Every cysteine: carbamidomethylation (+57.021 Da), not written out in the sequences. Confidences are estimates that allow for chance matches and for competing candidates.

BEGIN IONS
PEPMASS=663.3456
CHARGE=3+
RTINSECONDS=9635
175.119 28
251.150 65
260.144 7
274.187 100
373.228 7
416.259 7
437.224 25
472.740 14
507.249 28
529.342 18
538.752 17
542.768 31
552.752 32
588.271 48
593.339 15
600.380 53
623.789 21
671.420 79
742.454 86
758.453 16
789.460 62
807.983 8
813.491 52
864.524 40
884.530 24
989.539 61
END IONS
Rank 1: LHWVHAEACAAAAALLQR
How sure: very strong
Monoisotopic mass: 1987.0210 Da
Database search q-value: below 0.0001
Species: Pseudomonas putida
Measured neutral mass: 1987.015 Da
Order not fixed by the main ion series: L1-H2, V4-A8, L16-Q17
Annotation: y1 175.119; b2 251.150; y3 416.259; b3 437.224; b8 2+ 472.740; y4 529.342; b9 2+ 552.752; b10 2+ 588.271; y5 600.380; b11 2+ 623.789; y6 671.420; y7 742.454; y8 813.491; y9 884.530

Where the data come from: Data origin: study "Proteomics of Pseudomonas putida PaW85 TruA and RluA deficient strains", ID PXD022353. Species sampled: Pseudomonas putida KT2440. Sample conditions: strain: PaW85 (KT2440 isogenic); material: whole cells; genotype: rluA deletion; medium: M9 glucose + casamino acids; time: mid-log phase. Digest: trypsin. These spectra were measured on LTQ Orbitrap XL.